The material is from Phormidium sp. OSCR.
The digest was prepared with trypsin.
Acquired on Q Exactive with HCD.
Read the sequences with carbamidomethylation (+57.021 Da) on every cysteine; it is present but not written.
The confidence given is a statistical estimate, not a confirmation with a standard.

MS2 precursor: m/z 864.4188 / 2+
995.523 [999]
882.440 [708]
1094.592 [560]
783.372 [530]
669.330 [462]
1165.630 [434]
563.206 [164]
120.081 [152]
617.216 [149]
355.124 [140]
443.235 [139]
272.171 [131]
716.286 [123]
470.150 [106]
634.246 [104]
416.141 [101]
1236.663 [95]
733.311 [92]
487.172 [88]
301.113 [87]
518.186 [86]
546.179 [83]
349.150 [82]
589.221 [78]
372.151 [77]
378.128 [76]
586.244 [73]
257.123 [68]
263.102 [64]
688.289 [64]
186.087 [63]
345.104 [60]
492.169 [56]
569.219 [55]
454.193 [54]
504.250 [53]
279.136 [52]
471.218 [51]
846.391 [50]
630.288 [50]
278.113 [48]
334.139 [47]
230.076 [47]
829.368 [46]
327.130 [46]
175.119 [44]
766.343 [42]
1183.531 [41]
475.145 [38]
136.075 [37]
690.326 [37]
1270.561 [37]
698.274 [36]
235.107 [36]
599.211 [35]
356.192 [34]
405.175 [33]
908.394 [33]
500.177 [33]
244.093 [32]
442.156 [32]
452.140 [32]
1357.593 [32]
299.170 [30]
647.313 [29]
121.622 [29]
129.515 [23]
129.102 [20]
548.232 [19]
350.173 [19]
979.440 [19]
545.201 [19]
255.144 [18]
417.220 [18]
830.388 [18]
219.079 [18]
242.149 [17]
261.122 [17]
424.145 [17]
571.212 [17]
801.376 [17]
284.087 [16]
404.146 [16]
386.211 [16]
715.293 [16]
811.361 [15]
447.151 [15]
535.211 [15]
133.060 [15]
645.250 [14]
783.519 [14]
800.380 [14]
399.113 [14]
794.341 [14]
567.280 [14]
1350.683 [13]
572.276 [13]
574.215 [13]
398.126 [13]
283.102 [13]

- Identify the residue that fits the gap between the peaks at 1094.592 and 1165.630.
  The two peaks differ by 71.038; this matches alanine (A), residue mass 71.037.

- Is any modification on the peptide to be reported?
  No, there is none to report.

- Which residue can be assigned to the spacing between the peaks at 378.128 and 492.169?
  The gap is 114.041, which matches asparagine (N), residue mass 114.043.

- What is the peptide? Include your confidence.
  1) FDDNAAVIVNPEGNPR [near certain, 99%]

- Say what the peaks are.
  y1 175.12
y2 272.17
y3 386.21
y4 443.24
y5 572.28
y6 669.33
y7 783.37
y8 882.44
y9 995.52
y10 1094.59
y11 1165.63
y12 1236.66
b2 263.10
b3 378.13
b4 492.17
b5 563.21
b6 634.25
b7 733.31
b8 846.39
y2-NH3 255.14
y7-NH3 766.34
b4-NH3 475.15
b5-H2O 545.20
b5-NH3 546.18
b6-NH3 617.22
b7-NH3 716.29
b8-NH3 829.37
a2 235.11
a5 535.21
int. NA 186.09
int. DN 230.08
int. AAV 242.15
int. NAA 257.12
int. DNA 301.11
int. DDN 345.10
int. NAAV 356.19
int. DNAA 372.15
int. DDNA 416.14
immonium F 120.08

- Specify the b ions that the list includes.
  b2, b3, b4, b5, b6, b7 and b8.

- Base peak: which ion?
  Peak m/z 995.523 -> y9: the last 9 residues (IVNPEGNPR), charge 1+.

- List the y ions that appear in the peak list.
  y1, y2, y3, y4, y5, y6, y7, y8, y9, y10, y11 and y12.